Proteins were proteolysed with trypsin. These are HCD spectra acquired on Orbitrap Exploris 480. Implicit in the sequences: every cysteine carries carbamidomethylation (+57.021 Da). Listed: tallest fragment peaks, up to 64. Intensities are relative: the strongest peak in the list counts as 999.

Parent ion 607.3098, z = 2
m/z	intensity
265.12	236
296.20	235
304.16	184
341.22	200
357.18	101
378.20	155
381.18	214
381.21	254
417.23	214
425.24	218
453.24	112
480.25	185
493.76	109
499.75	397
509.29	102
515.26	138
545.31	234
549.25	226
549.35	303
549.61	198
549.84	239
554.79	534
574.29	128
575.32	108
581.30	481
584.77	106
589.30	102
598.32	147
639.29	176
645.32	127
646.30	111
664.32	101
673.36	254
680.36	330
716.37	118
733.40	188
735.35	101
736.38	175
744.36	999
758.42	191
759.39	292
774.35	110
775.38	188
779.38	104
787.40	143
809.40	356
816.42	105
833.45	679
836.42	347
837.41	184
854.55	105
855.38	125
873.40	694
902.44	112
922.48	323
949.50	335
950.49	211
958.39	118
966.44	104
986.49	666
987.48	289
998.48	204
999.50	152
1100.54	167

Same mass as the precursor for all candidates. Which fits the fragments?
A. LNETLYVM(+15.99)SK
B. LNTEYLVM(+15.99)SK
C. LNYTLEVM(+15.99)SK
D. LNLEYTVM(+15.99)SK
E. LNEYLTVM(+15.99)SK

Candidate D: LNLEYTVM(+15.99)SK.

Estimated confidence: 99%
Peaks accounted for: 744.36 y_6; 873.40 y_7; 833.45 b_7; 986.49 y_8; 581.30 y_5; 809.40 y_7-CH4SO; 680.36 y_6-CH4SO; 922.48 y_8-CH4SO; 381.18 y_3; 341.22 b_3; 480.25 y_4; 1100.54 y_9; 453.24 b_4-NH3; 816.42 b_7-NH3; 357.18 int. NLE